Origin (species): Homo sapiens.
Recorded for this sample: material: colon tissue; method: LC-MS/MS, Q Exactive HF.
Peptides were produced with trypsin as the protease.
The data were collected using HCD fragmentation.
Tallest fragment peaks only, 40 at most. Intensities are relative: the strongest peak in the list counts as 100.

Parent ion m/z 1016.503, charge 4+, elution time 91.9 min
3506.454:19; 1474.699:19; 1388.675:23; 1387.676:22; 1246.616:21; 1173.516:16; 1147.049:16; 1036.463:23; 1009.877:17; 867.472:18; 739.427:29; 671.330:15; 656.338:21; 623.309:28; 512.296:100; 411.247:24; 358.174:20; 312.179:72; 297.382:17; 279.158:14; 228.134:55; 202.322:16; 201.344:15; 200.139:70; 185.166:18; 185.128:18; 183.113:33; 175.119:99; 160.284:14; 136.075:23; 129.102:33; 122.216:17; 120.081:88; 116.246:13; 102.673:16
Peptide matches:
  QVFAENKDEIALVLFGTDGTDNPLSGGDQYQNITVHR as its M+1 isotope (high, 85%)
Modified residues: none | Calculated mass: 4060.9767 Da | Explained intensity: 68% | Protein match: X-ray repair cross-complementing protein 5 (XRCC5, P13010) | Residues the ladder does not order: Q1-V2, F3-A11, L12-L24, G26-Y30, N32-I33
What each peak is: 120.081 imm(F), 136.075 imm(Y), 175.119 y1, 185.128 IA internal, 200.139 a2, 228.134 b2, 312.179 y2, 358.174 b3-NH3, 411.247 y3, 512.296 y4, 623.309 b11²⁺, 671.330 b12-NH3²⁺, 739.427 y6, 867.472 y7, 1387.676 y12, 1388.675 y12 13C, 1474.699 y13